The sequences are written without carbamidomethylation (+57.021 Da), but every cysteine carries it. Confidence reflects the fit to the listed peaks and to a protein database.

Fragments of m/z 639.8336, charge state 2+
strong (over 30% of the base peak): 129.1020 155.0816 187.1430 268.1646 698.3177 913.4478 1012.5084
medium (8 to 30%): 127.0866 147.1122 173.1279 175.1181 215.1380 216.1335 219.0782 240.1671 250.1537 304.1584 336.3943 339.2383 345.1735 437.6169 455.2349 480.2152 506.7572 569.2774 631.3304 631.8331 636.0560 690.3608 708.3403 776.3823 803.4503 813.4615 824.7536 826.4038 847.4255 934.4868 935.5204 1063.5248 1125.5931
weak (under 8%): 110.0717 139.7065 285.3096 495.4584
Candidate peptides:
1. SKEMILEATEK - almost certain
Formula: C54H95N13O20S | Error: -0.8 ppm | Matched intensity: 26% | Cleavages seen: 5 of 10 | Protein match: Fumarate hydratase class II (fumC, A0ABM5M0W0) | Taxon: Bacillus atrophaeus | Order not fixed by the main ion series: S1-K2, L6-E10
Fragment annotation: 147.1122 = y1 | 690.3608 = y6 | 803.4503 = y7 | 934.4868 = y8 | 1063.5248 = y9 | 216.1335 = b2 | 345.1735 = b3 | 129.1020 = y1-H2O | 631.3304 = prec-NH3++ | 631.8331 = prec-NH3++ isotope

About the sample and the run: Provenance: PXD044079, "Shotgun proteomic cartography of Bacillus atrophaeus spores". The sample was sourced from Bacillus atrophaeus ATCC 9372. Experimental condition: strain: ATCC 9372; material: spores; extract: SDS-PAGE single band, trypsin digest. Digestion enzyme: trypsin. What were the spectra measured on? Q Exactive HF.